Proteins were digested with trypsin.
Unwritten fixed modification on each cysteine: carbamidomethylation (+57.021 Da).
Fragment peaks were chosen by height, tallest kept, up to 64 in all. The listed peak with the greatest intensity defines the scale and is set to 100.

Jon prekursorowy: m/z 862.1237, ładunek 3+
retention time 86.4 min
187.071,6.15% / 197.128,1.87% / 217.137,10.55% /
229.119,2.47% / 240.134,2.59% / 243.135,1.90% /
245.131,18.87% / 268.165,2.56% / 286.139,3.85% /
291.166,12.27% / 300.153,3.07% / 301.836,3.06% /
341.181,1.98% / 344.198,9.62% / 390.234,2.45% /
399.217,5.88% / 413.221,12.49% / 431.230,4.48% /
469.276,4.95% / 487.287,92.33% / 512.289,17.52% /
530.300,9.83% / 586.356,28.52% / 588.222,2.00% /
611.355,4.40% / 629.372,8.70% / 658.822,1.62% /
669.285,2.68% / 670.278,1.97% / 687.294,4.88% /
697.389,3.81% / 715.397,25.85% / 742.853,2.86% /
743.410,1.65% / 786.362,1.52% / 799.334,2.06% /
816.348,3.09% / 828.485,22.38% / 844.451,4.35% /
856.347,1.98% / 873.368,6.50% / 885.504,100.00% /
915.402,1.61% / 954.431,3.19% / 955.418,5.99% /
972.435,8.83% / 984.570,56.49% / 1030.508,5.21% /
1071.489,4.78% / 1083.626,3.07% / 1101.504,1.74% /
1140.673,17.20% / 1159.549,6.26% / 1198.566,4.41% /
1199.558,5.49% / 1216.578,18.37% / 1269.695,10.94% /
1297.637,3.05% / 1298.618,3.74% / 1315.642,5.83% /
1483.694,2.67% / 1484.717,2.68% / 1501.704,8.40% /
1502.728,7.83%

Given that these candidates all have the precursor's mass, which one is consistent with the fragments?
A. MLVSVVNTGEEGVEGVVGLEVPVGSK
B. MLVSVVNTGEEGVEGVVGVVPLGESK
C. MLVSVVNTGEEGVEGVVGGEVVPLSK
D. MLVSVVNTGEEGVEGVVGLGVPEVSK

A, namely MLVSVVNTGEEGVEGVVGLEVPVGSK. The b and y ions that match come to 23 for A, 18 for B, 18 for C and 19 for D.

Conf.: 0.99
Explained peaks:
291.166 → y3
390.234 → y4
487.287 → y5
586.356 → y6
715.397 → y7
828.485 → y8
885.504 → y9
984.570 → y10
1083.626 → y11
1140.673 → y12
1269.695 → y13
245.131 → b2
344.198 → b3
431.230 → b4
530.300 → b5
629.372 → b6
743.410 → b7
844.451 → b8
1030.508 → b10
1159.549 → b11
1216.578 → b12
1315.642 → b13
1501.704 → b15
469.276 → y5-H2O
697.389 → y7-H2O
413.221 → b4-H2O
512.289 → b5-H2O
611.355 → b6-H2O
1198.566 → b12-H2O
1199.558 → b12-NH3
1297.637 → b13-H2O
1298.618 → b13-NH3
1483.694 → b15-H2O
1484.717 → b15-NH3
217.137 → a2
187.071 → internal GE
197.128 → internal VP
229.119 → internal VE
243.135 → internal LE
286.139 → internal EGV
300.153 → internal GLE
341.181 → internal PVGS